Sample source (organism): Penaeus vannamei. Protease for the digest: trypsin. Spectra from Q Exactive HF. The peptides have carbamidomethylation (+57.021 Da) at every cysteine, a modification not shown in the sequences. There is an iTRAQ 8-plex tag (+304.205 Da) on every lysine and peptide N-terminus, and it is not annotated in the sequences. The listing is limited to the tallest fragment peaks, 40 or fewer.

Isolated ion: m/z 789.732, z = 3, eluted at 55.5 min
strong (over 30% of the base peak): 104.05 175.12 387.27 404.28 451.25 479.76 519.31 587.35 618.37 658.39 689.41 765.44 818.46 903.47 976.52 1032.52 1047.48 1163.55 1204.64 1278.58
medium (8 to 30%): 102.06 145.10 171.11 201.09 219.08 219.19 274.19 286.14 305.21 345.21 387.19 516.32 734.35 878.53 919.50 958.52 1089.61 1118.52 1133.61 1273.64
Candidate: VDVAETGIDMENMAAEIVR (0.99)
Mods: only the fixed ones | Chemical formula: C92[13C]7H167N26[15N]O35S2 | Calculated monoisotopic mass: 2366.1765 Da | Matched intensity: 78% | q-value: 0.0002 | Organism: Penaeus vannamei | Neutral mass: 2366.174 Da | Stretches of unproven order: N12-M13
Peak annotations: 102.06 [imm. E], 104.05 [imm. M], 171.11 [VA internal], 175.12 [y1], 201.09 [AE internal], 274.19 [y2], 286.14 [DVA internal], 387.19 [TGID internal], 387.27 [y3], 404.28 [b1], 516.32 [y4], 519.31 [b2], 587.35 [y5], 618.37 [b3], 658.39 [y6], 689.41 [b4], 818.46 [b5], 903.47 [y8], 919.50 [b6], 958.52 [b7-H2O], 976.52 [b7], 1032.52 [y9], 1089.61 [b8], 1163.55 [y10], 1204.64 [b9], 1278.58 [y11]